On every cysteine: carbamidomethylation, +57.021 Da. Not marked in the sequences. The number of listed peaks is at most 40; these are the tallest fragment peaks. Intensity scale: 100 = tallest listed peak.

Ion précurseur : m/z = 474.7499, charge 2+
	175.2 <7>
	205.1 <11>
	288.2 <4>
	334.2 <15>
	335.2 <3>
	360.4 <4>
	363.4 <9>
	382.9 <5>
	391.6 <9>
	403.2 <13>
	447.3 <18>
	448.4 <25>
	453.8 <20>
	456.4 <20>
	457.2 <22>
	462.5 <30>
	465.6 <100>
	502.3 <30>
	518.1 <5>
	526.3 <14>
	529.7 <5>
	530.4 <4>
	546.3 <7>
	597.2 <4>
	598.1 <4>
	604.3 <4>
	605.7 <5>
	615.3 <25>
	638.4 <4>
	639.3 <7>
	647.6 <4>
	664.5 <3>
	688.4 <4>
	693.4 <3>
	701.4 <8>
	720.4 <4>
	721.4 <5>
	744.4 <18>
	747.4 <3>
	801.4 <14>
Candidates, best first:
  FGELVM(+15.99)TK(+8.01)	very strong, 99%
Formula: C36[13C]6H69N7[15N]2O13S; Theoretical neutral mass: 947.4878 Da; Precursor error: -2.6 ppm; Share of listed intensity explained: 51%; Backbone bonds with an ion: 6 of 7; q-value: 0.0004; Source protein: Trifunctional enzyme subunit alpha, mitochondrial (HADHA, P40939); Position in protein: 327-334; Residues whose order the peaks leave open: T7-K8
Identified fragments: 205.1 (b2), 334.2 (b3), 403.2 (y3), 447.3 (b4), 465.6 (parent-H2O 2+), 502.3 (y4), 546.3 (b5), 615.3 (y5), 693.4 (b6), 744.4 (y6), 801.4 (y7)

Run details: The biological material was derived from Homo sapiens. The sample: strain: 293T; material: cell lysate; extract: streptavidin affinity purification. The digesting enzyme was trypsin. Acquisition was done on LTQ Orbitrap Velos. Fragments were measured at unit resolution, so match them within 0.5 m/z.